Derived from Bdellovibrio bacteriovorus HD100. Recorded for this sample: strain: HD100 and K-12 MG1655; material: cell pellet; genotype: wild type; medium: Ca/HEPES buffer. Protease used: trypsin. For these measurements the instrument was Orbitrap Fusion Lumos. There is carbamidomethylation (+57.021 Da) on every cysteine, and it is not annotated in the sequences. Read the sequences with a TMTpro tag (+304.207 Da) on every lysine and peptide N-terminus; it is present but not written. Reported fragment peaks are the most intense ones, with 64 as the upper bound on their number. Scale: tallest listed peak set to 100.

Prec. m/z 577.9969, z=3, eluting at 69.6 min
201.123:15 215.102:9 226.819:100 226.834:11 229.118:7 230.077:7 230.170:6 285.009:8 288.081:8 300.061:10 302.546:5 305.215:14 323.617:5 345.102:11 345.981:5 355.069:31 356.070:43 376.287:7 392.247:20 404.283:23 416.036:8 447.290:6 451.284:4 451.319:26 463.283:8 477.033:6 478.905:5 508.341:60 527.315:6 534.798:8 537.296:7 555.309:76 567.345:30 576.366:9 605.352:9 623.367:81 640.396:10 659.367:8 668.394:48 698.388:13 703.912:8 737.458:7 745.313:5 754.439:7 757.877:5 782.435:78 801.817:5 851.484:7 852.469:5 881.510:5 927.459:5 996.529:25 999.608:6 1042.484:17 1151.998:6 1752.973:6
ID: SYLNVDIDGK (high)
Modifications: only the fixed ones
Elemental formula: C65[13C]14H128N14[15N]4O24
Calculated mass: 1730.9700 Da
Backbone bonds with an ion: 9 of 9
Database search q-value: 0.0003
From protein: Uncharacterized protein (Bd2436, Q6MKF8)
Residues: 466-475
Taxon: Bdellovibrio bacteriovorus
Precursor neutral mass: 1730.969 Da
Stretches of unproven order: none
Fragment assignments: y1 +K 451.319 | y2 +G 508.341 | y3 +D 623.367 | y5 +DI 851.484 | b1 +S 392.247 | b2 +Y 555.309 | b3 +L 668.394 | b4 +N 782.435 | b5 +V 881.510 | b6 +D 996.529 | y3-H2O 605.352 | b2-H2O 537.296 | a2 527.315 | a3 640.396 | a4 754.439 | internal DI-CO 201.123 | internal VD 215.102 | internal DI 229.118 | whole tag 305.215